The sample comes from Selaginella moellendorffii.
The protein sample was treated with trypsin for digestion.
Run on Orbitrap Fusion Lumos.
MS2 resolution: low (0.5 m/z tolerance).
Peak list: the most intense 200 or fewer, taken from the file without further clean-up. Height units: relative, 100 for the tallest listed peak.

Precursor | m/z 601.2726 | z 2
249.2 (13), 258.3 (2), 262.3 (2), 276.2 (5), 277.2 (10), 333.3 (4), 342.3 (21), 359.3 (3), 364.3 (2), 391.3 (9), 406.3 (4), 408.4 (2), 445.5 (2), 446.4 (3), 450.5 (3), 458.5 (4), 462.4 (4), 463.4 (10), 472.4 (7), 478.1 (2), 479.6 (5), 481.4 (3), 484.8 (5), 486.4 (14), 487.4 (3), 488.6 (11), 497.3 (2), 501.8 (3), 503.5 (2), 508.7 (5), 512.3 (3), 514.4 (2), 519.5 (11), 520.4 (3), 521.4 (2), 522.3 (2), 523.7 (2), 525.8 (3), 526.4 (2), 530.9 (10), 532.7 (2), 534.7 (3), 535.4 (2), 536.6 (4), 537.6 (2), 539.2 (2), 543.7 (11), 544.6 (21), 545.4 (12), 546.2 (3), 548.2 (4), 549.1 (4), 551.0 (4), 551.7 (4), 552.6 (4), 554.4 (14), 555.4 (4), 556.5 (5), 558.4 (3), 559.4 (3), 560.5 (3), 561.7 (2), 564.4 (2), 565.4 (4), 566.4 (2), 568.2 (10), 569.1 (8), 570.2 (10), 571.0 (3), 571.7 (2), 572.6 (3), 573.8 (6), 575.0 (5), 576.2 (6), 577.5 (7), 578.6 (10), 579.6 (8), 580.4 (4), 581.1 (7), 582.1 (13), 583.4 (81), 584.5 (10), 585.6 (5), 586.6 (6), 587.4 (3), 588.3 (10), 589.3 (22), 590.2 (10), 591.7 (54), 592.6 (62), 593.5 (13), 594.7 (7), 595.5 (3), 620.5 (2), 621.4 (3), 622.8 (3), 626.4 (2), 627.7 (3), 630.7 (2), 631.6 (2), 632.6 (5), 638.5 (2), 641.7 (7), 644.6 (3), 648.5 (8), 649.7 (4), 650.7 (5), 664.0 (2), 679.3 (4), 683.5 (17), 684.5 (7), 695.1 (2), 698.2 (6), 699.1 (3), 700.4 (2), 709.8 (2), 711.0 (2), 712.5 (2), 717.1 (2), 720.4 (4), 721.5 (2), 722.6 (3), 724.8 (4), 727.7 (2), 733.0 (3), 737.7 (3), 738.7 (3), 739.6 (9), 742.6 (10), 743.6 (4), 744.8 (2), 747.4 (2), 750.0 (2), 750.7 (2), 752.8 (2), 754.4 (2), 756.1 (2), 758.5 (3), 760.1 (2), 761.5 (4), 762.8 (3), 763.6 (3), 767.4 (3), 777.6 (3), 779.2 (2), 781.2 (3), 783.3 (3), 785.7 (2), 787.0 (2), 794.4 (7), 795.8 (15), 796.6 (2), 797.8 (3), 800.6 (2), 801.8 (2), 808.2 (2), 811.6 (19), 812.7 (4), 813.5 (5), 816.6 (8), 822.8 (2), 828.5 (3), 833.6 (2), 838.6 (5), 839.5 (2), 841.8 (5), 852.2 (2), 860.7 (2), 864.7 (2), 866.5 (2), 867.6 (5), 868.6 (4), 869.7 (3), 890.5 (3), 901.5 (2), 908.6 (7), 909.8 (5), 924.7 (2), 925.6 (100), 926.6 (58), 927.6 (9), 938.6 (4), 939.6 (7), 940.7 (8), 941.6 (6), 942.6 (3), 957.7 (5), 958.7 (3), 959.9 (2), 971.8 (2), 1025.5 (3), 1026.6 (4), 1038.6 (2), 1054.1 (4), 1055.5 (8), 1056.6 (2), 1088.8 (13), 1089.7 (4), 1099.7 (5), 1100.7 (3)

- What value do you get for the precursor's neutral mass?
  It is 1200.531 Da, since (m/z − 1.00728) × 2 gives that value.

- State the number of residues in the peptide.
  The peptide has 9 residues.

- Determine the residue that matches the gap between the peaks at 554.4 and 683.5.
  Difference 129.1, in line with glutamate (E) (residue mass 129.0).

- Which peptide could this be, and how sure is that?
  IYNQEYDEK
Certainty: confident, 99%

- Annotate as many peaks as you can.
    925.6 y7
  592.6 prec-H2O++
  342.3 y5++
  811.6 y6 or b6
  683.5 y5
  554.4 y4
  1088.8 y8
  519.5 b4
  463.4 y7++
  391.3 y3 or b3
  648.5 b5
  684.5 y5 isotope
  1089.7 y8 isotope
  555.4 y4 isotope
  649.7 b5 isotope
  520.4 b4 isotope
  1038.6 b8-NH3